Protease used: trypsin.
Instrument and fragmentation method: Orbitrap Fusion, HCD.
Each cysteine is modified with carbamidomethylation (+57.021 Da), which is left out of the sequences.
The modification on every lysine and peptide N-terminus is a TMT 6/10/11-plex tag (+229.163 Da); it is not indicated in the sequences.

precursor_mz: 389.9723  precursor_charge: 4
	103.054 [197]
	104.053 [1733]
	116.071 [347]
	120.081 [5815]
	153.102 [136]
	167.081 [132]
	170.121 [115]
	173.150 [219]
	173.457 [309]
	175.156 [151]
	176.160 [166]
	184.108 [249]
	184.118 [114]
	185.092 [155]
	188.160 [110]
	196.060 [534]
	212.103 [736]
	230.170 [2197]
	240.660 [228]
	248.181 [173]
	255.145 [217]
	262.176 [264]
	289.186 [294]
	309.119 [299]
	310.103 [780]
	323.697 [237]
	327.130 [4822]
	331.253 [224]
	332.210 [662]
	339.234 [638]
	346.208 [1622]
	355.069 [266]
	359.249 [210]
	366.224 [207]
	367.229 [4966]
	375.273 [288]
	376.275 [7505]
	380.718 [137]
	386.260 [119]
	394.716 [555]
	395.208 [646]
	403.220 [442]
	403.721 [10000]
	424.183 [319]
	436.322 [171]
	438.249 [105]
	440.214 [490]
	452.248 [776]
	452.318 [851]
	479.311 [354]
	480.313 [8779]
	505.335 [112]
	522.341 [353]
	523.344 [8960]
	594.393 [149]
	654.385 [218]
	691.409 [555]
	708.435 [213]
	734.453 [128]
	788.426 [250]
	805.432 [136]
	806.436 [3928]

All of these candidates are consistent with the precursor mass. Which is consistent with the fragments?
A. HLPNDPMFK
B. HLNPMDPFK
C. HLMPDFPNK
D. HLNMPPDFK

HLPNDPMFK, listed as A. Number of matched b and y ions: 14 for A, 9 for B, 6 for C and 7 for D.

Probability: 0.99
Peak labels:
* 104.053 = imm. M
* 120.081 = imm. F
* 184.108 = internal PN-28
* 184.118 = b1^2
* 212.103 = internal PN
* 230.170 = intact tag
* 240.660 = b2^2
* 262.176 = y2^2
* 289.186 = b3^2
* 327.130 = internal PND
* 339.234 = a1
* 346.208 = b4^2
* 359.249 = y1-17
* 367.229 = b1
* 376.275 = y1
* 394.716 = b5-18^2
* 395.208 = b5-17^2
* 403.721 = b5^2
* 424.183 = internal PNDP
* 440.214 = internal LPND
* 452.248 = b6^2
* 452.318 = a2
* 480.313 = b2
* 505.335 = y2-18
* 523.344 = y2
* 654.385 = y3
* 691.409 = b4
* 788.426 = b5-18
* 806.436 = b5